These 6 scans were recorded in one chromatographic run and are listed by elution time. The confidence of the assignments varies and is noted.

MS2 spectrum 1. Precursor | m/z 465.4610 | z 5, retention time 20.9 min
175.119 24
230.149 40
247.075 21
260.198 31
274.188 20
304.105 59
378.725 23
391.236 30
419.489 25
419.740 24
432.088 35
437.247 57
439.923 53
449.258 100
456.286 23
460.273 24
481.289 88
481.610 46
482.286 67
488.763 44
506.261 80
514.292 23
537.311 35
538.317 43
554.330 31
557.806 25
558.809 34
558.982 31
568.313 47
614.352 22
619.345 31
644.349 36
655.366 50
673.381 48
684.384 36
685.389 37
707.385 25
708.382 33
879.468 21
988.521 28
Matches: {"TKKPAEKKPAEHPPYIDMIK at M+2": "90%"}
Bond coverage: 9 of 19 | Source protein: H15 domain-containing protein (PMEA_00006914, A0AAU9WG57)
Peak identities:
| m/z | ion |
|---|---|
| 260.198 | y2 |
| 391.236 | y3 |
| 506.261 | y4 |
| 619.345 | y5 |
| 879.468 | y7 |
| 488.763 | y8++ |
| 230.149 | b2 |
| 655.366 | b6 |
| 456.286 | b8++ |
| 673.381 | b12++ |
| 449.258 | b12+++ |
| 481.610 | b13+++ |
| 568.313 | b15+++ |
| 644.349 | b17+++ |
| 247.075 | internal DM |
| 554.330 | internal PAEKK |

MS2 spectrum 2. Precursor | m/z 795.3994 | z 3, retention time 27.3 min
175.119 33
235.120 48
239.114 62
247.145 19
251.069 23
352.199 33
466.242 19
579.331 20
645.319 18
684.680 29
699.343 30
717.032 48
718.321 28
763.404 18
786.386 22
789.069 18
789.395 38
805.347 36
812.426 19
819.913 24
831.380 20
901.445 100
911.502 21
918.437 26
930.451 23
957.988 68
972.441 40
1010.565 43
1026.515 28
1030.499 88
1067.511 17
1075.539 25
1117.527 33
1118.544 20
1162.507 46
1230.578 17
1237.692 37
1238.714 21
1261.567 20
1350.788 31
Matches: {"FSPHIYNTEEHIDRAVEAVR at M+1": "90%"}
Bond coverage: 6 of 19
Peak identities:
| m/z | ion |
|---|---|
| 175.119 | y1 |
| 819.913 | y14++ |
| 901.445 | y15++ |
| 957.988 | y16++ |
| 1026.515 | y17++ |
| 684.680 | y17+++ |
| 717.032 | y18+++ |
| 1010.565 | y9-H2O |
| 789.395 | parent-NH3+++ |

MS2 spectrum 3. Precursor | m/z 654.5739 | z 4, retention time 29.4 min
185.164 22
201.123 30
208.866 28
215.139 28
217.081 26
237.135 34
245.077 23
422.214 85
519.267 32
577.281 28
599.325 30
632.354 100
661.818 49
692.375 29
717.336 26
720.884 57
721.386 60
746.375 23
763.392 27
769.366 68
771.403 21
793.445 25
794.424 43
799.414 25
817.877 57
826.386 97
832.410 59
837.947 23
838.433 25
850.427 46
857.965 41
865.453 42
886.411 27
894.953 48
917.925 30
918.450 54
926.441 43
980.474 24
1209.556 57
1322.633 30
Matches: {"VHNAPIMSLNSQLNDDAQRYAEK at M+1": "99%"}
Bond coverage: 13 of 22
Peak identities:
| m/z | ion |
|---|---|
| 794.424 | y6 |
| 865.453 | y7 |
| 980.474 | y8 |
| 1209.556 | y10 |
| 1322.633 | y11 |
| 661.818 | y11++ |
| 769.366 | y13++ |
| 826.386 | y14++ |
| 926.441 | y16++ |
| 237.135 | b2 |
| 422.214 | b4 |
| 519.267 | b5 |
| 632.354 | b6 |
| 763.392 | b7 |
| 850.427 | b8 |
| 717.336 | y12-NH3++ |
| 817.877 | y14-NH3++ |
| 917.925 | y16-NH3++ |
| 746.375 | b7-NH3 |
| 832.410 | b8-H2O |
| 201.123 | internal SL |

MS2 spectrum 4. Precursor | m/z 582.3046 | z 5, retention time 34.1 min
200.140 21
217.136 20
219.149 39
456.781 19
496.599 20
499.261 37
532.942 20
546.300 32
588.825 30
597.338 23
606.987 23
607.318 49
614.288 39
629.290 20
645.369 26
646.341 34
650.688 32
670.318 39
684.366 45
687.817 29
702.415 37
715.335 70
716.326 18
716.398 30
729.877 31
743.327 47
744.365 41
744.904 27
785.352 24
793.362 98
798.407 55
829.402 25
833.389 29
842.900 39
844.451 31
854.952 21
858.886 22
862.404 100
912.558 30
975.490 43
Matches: {"AKADQDNLTIQIHDLTGEVQAVKQDR at M+1": "85%", "something unlisted": "15%"}
Bond coverage: 12 of 25 | Source protein: Uncharacterized protein (pdam_00001018, A0A3M6T619)
Peak identities:
| m/z | ion |
|---|---|
| 546.300 | y4 |
| 645.369 | y5 |
| 716.398 | y6 |
| 844.451 | y7 |
| 729.877 | y13++ |
| 798.407 | y14++ |
| 854.952 | y15++ |
| 650.688 | y17+++ |
| 684.366 | y18+++ |
| 200.140 | b2 |
| 629.290 | b6 |
| 743.327 | b7 |
| 607.318 | y11-NH3++ |
| 715.335 | a7 |

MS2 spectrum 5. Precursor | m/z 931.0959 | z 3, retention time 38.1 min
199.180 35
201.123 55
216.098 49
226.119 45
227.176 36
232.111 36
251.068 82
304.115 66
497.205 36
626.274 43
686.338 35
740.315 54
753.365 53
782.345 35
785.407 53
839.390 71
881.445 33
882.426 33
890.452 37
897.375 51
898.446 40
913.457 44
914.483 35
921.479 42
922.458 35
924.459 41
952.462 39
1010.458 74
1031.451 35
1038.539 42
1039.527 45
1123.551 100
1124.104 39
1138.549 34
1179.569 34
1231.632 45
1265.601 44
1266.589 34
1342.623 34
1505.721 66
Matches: {"QMGEADDSLTKLCIEDSIVNKNYDS at M+3": "60%", "something unlisted": "40%"}
Peak identities:
| m/z | ion |
|---|---|
| 626.274 | y5 |
| 740.315 | y6 |
| 839.390 | y7 |
| 952.462 | y8 |
| 1505.721 | b14 |
| 753.365 | b14++ |
| 232.111 | a2 |

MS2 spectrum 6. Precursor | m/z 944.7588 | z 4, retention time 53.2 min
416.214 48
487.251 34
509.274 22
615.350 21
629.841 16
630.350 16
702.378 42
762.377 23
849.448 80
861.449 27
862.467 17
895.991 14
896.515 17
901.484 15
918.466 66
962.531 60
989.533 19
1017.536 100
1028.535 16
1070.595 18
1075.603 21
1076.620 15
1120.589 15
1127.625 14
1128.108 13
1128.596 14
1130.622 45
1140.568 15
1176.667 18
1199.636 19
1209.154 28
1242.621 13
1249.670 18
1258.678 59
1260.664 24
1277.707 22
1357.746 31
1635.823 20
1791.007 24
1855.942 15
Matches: {"LRTDFEVGVLQVYDGYKPFLGVTTLLFSKAPDGK at M+2": "99%"}
Bond coverage: 21 of 33
Peak identities:
| m/z | ion |
|---|---|
| 416.214 | y4 |
| 487.251 | y5 |
| 615.350 | y6 |
| 702.378 | y7 |
| 849.448 | y8 |
| 962.531 | y9 |
| 1075.603 | y10 |
| 1176.667 | y11 |
| 1277.707 | y12 |
| 1791.007 | y17 |
| 895.991 | y17++ |
| 1127.625 | y21++ |
| 1209.154 | y22++ |
| 762.377 | b6 |
| 861.449 | b7 |
| 918.466 | b8 |
| 1017.536 | b9 |
| 509.274 | b9++ |
| 1130.622 | b10 |
| 1258.678 | b11 |
| 629.841 | b11++ |
| 1357.746 | b12 |
| 1635.823 | b14 |
| 1855.942 | b16 |
| 1199.636 | b21++ |
| 1260.664 | y12-NH3 |
| 630.350 | y12-H2O++ |
| 1249.670 | y23-H2O++ |

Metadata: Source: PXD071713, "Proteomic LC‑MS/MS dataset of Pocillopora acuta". Taxon: Pocillopora acuta. The study asks which coral proteins change at the onset of metamorphosis, from swimming planula to the metamorphosis-committed settler (stage 4). Pools of larvae from distinct brooding Pocillopora acuta parent colonies were sampled at both stages to consider maternal carry-over effects. Sample conditions: material: whole larvae (pool of 10); time: planula larva. The proteins were cleaved with trypsin. Spectra from Q Exactive HF, fragmentation method HCD.